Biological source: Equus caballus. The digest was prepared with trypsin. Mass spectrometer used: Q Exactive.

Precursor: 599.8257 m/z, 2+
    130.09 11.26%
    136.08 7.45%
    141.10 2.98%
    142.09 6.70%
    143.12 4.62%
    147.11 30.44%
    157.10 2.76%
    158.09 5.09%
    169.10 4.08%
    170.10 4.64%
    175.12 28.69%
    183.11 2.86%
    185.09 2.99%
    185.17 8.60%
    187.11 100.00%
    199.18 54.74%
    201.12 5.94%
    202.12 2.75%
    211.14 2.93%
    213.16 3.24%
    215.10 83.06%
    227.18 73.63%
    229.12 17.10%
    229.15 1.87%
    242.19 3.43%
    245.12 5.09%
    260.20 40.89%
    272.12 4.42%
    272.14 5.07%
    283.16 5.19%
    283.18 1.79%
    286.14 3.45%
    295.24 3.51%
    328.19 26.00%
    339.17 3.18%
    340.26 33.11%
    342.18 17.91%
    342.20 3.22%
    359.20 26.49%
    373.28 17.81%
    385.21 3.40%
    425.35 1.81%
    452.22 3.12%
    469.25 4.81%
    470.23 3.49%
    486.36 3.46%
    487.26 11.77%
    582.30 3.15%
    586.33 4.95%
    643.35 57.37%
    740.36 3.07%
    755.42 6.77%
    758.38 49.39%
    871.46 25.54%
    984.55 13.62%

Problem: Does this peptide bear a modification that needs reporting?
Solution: Yep: deamidation on N5.

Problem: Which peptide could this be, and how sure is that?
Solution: DVLLN(+0.98)GVQPSR
ID confidence: very strong, 99%

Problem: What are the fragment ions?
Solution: 187.11 [a2] | 215.10 [b2] | 227.18 [int. LL] | 643.35 [y6] | 199.18 [int. LL-CO] | 758.38 [y7] | 175.12 [y1] | 359.20 [y3] | 328.19 [b3] | 871.46 [y8] | 342.18 [y3-NH3] | 229.12 [int. LN(+0.98)] | 984.55 [y9] | 487.26 [y4] | 185.17 [int. VL-CO] | 201.12 [int. LN(+0.98)-CO] | 158.09 [y1-NH3] | 245.12 [y2-NH3] | 586.33 [y5] | 469.25 [y4-H2O] | 272.12 [int. N(+0.98)GV] | 470.23 [y4-NH3] | 286.14 [int. LN(+0.98)G] | 385.21 [int. LN(+0.98)GV] | 213.16 [int. VL] | 342.20 [int. LLN(+0.98)] | 740.36 [y7-H2O] | 185.09 [int. PS] | 157.10 [int. GV]